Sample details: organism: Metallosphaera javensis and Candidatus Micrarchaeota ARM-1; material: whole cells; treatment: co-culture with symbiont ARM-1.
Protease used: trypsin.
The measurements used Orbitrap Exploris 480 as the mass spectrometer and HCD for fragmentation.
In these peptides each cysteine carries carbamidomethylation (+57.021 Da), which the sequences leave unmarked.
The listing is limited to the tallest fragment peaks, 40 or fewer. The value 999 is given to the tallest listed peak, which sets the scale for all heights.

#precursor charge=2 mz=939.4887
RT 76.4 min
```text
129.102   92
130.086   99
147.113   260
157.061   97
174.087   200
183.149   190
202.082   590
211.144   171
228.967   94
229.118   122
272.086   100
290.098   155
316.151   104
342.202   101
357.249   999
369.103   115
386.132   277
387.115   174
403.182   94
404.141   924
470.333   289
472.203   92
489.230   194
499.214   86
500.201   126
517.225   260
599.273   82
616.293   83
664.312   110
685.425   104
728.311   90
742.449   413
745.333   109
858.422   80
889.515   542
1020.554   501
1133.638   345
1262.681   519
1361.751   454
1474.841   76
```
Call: NSSDIVELMFGSQLPIK (99%)
PTMs: none | Monoisotopic mass: 1876.9605 Da | Precursor error: +1.3 ppm | Share of listed intensity explained: 95% | Backbone bonds with an ion: 12 of 16 | Order not fixed by the main ion series: N1-S2, S3-D4, S12-Q13, P15-I16
Annotation:
- y1-H2O, 129.10
- y1-NH3, 130.09
- y1, 147.11
- a2, 174.09
- LP-CO internal, 183.15
- b2, 202.08
- LP internal, 211.14
- DI internal, 229.12
- b3-NH3, 272.09
- SSD internal, 290.10
- SDI internal, 316.15
- IVE internal, 342.20
- y3, 357.25
- b4-H2O, 386.13
- b4-NH3, 387.12
- SSDI internal, 403.18
- b4, 404.14
- y4, 470.33
- a5, 489.23
- b5-H2O, 499.21
- b5-NH3, 500.20
- b5, 517.23
- b6-NH3, 599.27
- b6, 616.29
- y6, 685.43
- b7-NH3, 728.31
- y7, 742.45
- b7, 745.33
- b8, 858.42
- y8, 889.52
- y9, 1020.55
- y10, 1133.64
- y11, 1262.68
- y12, 1361.75
- y13, 1474.84